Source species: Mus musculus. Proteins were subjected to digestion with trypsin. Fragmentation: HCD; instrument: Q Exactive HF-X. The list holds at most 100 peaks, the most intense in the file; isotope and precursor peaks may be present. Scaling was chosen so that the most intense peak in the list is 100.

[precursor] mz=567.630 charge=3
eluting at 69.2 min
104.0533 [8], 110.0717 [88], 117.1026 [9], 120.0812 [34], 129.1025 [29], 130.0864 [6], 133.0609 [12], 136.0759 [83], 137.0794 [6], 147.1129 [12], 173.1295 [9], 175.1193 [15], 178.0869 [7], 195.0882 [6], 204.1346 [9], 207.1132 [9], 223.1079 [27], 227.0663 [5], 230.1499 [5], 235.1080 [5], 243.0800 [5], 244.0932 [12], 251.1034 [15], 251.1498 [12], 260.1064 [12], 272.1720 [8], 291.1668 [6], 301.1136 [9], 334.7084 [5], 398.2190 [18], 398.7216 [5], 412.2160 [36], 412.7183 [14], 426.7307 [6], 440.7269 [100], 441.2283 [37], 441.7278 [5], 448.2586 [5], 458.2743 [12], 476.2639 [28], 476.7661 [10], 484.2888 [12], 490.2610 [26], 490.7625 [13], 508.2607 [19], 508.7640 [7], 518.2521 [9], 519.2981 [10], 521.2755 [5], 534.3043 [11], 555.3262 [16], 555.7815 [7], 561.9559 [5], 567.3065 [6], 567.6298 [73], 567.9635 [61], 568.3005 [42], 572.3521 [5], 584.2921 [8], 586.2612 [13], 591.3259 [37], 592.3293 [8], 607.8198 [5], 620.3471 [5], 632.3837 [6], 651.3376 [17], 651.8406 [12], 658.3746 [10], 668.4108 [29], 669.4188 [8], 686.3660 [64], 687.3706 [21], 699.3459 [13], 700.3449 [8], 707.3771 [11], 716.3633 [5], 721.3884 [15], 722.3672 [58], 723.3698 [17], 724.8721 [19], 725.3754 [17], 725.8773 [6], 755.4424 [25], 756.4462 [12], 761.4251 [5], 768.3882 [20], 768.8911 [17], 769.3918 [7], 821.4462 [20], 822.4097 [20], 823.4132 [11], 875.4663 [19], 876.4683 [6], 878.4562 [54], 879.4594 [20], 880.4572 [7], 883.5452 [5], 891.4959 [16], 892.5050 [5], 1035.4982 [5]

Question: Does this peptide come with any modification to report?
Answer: No, there is none to report.

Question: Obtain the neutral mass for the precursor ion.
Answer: 1699.868 Da = 3 × (m/z − 1.00728).

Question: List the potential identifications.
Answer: IRVDAMHGVMGPYVR (almost certain, 99%)

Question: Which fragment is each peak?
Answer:
* 175.1193 = y1 +R
* 534.3043 = y4 +PYV
* 591.3259 = y5 +G
* 722.3672 = y6 +M
* 878.4562 = y8 +GV
* 508.2607 = y9++ +H
* 484.2888 = b4
* 555.3262 = b5 +A
* 686.3660 = b6 +M
* 412.2160 = b7++ +H
* 440.7269 = b8++ +G
* 490.2610 = b9++ +V
* 555.7815 = b10++ +M
* 584.2921 = b11++ +G
* 658.3746 = a6
* 561.9559 = parent-NH3+++
* 567.6298 = parent+++
* 195.0882 = internal HG
* 104.0533 = immonium M
* 110.0717 = immonium H
* 136.0759 = immonium Y
* 137.0794 = immonium Y isotope
* 412.7183 = b7++ isotope
* 441.2283 = b8++ isotope
* 441.7278 = b8++ 2nd isotope
* 490.7625 = b9++ isotope
* 508.7640 = y9++ isotope
* 567.9635 = parent+++ isotope
* 568.3005 = parent+++ 2nd isotope
* 592.3293 = y5 isotope
* 687.3706 = b6 isotope
* 723.3698 = y6 isotope
* 879.4594 = y8 isotope
* 880.4572 = y8 2nd isotope
Probable co-eluting peptide: VC(cam)NELAMLGK, 2+, precursor 567.79. Ions: y1 147.1129, y2 204.1346, b2 260.1064, y4 448.2586, y5 519.2981, y6 632.3837, y7 761.4251, y8 875.4663, y9 1035.4982